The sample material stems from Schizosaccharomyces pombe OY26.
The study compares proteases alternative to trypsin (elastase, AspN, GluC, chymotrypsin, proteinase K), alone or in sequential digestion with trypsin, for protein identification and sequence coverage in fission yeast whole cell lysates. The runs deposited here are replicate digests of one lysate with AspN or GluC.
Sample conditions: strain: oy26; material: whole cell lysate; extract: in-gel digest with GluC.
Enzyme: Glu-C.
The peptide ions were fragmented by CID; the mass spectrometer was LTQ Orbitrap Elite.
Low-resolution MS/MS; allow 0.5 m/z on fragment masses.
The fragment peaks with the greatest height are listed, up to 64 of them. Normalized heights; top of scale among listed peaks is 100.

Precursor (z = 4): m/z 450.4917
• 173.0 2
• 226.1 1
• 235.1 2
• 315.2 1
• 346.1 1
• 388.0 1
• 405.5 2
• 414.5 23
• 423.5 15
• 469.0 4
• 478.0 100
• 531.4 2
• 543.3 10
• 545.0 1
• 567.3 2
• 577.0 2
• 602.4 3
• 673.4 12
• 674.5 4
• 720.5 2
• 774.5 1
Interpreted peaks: 720.5 y6, 478.0 y8 2+ +PH, 543.3 y15 3+, 173.0 b2 +AT, 315.2 b4 +AA, 602.4 b7 +VTS, 423.5 b9 2+ +KD, 469.0 y8-H2O 2+, 414.5 b9-H2O 2+
Candidate: ATAAVTSKDPHFQKVAQ, probability 0.90
Monoisotopic mass: 1797.9373 Da; Mass error: +0.2 ppm; Explained intensity: 84%; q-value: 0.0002; Protein match: 3'(2'),5'-bisphosphate nucleotidase (tol1, O94505); Residues: 337-353; Taxon: Schizosaccharomyces pombe; Neutral mass: 1797.938 Da; Order not shown by the fragments: A1-T2, V5-S7, K8-D9, P10-H11, F12-Q17